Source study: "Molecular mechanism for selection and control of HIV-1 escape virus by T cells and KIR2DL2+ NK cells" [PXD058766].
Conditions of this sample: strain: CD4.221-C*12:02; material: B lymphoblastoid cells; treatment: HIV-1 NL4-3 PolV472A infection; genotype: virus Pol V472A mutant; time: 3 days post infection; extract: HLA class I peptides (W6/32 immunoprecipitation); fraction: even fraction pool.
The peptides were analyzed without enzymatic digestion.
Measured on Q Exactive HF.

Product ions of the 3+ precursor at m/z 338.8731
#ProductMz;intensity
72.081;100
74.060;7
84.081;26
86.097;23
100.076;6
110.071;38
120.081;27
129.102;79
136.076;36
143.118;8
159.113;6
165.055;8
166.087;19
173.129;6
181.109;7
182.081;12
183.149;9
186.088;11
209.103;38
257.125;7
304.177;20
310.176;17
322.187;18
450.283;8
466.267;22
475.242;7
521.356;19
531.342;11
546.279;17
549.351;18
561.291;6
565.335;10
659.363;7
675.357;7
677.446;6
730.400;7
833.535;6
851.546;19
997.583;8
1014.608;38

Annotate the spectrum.
182.081 is y1 +Y; 310.176 is y2 +K; 466.267 is y4 +GV; 565.335 is y5 +V; 209.103 is b2 +HA; 322.187 is b3 +I; 450.283 is b4 +K; 549.351 is b5 +V; 833.535 is b8 +GVK; 304.177 is b3-H2O; 531.342 is b5-H2O; 181.109 is a2; 521.356 is a5; 1014.608 is parent; 72.081 is immonium V; 84.081 is immonium K-NH3; 86.097 is immonium L/I; 110.071 is immonium H; 136.076 is immonium Y

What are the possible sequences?
HAIKVGVKY
Probability correct: 0.99
Next best: none close

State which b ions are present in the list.
b2, b3, b4, b5 and b8.

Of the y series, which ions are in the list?
y1, y2, y4 and y5.

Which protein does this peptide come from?
Polyribonucleotide nucleotidyltransferase 1, mitochondrial (PNPT1, Q8TCS8, Homo sapiens), residues 243 to 251.